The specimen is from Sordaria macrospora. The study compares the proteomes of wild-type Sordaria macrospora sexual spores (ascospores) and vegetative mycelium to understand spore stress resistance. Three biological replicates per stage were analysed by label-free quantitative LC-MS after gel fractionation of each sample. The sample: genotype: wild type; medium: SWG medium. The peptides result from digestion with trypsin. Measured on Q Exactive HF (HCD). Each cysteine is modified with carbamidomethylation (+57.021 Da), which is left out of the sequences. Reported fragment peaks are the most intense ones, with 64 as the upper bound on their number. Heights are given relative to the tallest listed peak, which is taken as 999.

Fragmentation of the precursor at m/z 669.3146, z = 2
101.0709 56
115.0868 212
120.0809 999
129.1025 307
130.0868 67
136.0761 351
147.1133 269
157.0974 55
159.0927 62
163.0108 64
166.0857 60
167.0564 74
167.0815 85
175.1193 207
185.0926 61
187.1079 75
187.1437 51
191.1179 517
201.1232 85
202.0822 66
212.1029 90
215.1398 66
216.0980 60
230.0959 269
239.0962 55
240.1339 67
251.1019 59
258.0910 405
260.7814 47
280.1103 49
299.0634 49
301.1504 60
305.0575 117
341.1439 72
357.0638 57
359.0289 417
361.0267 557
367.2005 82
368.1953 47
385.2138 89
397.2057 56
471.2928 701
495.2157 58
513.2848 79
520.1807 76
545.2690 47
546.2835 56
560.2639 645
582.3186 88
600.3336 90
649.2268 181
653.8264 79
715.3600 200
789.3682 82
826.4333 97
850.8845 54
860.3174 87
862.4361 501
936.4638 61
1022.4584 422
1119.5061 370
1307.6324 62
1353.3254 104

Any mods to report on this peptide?
No modification to report.

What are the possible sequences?
AFPCFDEPNLK - very strong, 99%

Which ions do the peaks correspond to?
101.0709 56 n/a
115.0868 212 n/a
120.0809 999 F immonium
129.1025 307 y1-H2O
130.0868 67 y1-NH3
136.0761 351 n/a
147.1133 269 y1
157.0974 55 n/a
159.0927 62 n/a
163.0108 64 n/a
166.0857 60 n/a
167.0564 74 n/a
167.0815 85 n/a
175.1193 207 n/a
185.0926 61 n/a
187.1079 75 n/a
187.1437 51 n/a
191.1179 517 a2
201.1232 85 n/a
202.0822 66 n/a
212.1029 90 internal PN
215.1398 66 n/a
216.0980 60 n/a
230.0959 269 internal PC-CO
239.0962 55 n/a
240.1339 67 n/a
251.1019 59 n/a
258.0910 405 internal PC
260.7814 47 n/a
280.1103 49 n/a
299.0634 49 n/a
301.1504 60 n/a
305.0575 117 n/a
341.1439 72 internal EPN
357.0638 57 n/a
359.0289 417 n/a
361.0267 557 n/a
367.2005 82 n/a
368.1953 47 n/a
385.2138 89 n/a
397.2057 56 n/a
471.2928 701 y4
495.2157 58 n/a
513.2848 79 n/a
520.1807 76 n/a
545.2690 47 n/a
546.2835 56 n/a
560.2639 645 y9++
582.3186 88 y5-H2O
600.3336 90 y5
649.2268 181 internal PCFDE
653.8264 79 n/a
715.3600 200 y6
789.3682 82 n/a
826.4333 97 n/a
850.8845 54 n/a
860.3174 87 n/a
862.4361 501 y7
936.4638 61 n/a
1022.4584 422 y8
1119.5061 370 y9
1307.6324 62 n/a
1353.3254 104 n/a

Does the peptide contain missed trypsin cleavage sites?
No missed sites.

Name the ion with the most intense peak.
The ion F immonium gives the peak at m/z 120.0809; it corresponds to the immonium ion of phenylalanine.